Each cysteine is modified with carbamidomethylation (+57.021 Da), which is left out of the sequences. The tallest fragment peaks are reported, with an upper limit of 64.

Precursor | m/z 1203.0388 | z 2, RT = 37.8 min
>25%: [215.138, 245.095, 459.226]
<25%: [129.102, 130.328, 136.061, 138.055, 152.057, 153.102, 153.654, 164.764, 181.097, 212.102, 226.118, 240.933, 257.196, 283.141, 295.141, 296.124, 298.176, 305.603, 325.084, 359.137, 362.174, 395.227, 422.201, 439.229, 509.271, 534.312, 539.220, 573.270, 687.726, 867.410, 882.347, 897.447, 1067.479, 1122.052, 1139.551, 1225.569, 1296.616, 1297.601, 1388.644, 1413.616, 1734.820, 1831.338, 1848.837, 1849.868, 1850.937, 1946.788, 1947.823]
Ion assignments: 215.138 is y2+ +PV, 362.174 is y3+ +M(ox), 459.226 is y4+ +P, 573.270 is y5+ +N, 897.447 is y8+ +PQV, 257.196 is b2+ +KK, 298.176 is y3-CH4SO+, 395.227 is y4-CH4SO+, 509.271 is y5-CH4SO+, 1946.788 is y19-H2O+, 1225.569 is b12-H3PO4+, 1734.820 is b18-H3PO4+, 212.102 is int GGP, 283.141 is int GPQ, 359.137 is int NPM(ox), 439.229 is int PQVN
Ranked matches:
1. KKPSEGEEEAAS(ph)AGGPQVNPM(ox)PV [toss-up, 45%]
2. KKPS(ph)EGEEEAASAGGPQVNPM(ox)PV [toss-up, 40%]
Same sequence; the site is what is uncertain.
From protein: Cytochrome b-245 light chain (Cyba, Q61462)
Residues: 165-187
Organism: Mus musculus
Precursor neutral mass: 2404.063 Da

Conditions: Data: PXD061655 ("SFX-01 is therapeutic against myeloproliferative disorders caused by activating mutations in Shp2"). Sample from Mus musculus. Experimental condition: material: CD11b+ myeloid bone marrow cells; genotype: Ptpn11 D61G heterozygous; time: 2 h; medium: serum-free medium; extract: TiO2-enriched phosphopeptides. Proteins were proteolysed with trypsin. Mass spectrometer used: Q Exactive.